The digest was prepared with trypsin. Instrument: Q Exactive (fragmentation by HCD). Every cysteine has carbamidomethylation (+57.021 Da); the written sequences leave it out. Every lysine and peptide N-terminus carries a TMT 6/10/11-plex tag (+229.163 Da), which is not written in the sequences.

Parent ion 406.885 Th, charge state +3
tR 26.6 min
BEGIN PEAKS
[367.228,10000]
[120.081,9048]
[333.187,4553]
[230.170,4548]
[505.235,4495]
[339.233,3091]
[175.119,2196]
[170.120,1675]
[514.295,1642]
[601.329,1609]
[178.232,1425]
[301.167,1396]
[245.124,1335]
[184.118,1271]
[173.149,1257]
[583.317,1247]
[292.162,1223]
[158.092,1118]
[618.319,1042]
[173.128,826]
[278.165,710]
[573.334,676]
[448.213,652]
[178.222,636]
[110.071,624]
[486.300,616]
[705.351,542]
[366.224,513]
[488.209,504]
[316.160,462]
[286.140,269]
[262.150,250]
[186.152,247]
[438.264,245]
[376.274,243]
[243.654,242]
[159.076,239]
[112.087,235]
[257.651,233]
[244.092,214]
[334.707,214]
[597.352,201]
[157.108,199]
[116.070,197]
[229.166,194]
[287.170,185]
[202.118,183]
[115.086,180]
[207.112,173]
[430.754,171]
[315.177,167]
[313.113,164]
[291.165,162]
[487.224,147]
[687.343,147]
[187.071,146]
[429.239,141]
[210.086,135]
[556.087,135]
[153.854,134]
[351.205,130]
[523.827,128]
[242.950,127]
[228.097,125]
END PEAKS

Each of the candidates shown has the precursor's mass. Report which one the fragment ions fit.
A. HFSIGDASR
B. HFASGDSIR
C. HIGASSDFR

Result: A, HFSIGDASR. Ion types: b and y; matched: 13 for A, 6 for B and 3 for C.

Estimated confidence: near certain
Assignments:
110.071  imm. H
112.087  imm. R-NH3
120.081  imm. F
157.108  y1-H2O
158.092  y1-NH3
159.076  internal-AS
175.119  y1
184.118  b1 2+
187.071  internal-DA
230.170  intact tag
244.092  internal-GDA
245.124  y2-NH3
257.651  b2 2+
262.150  y2
286.140  internal-IGD
292.162  b3-H2O 2+
301.167  b3 2+
315.177  y3-H2O
316.160  y3-NH3
333.187  y3
339.233  a1
367.228  b1
448.213  y4
486.300  a2
487.224  y5-H2O
488.209  y5-NH3
505.235  y5
514.295  b2
573.334  a3
583.317  b3-H2O
601.329  b3
618.319  y6
687.343  y7-H2O
705.351  y7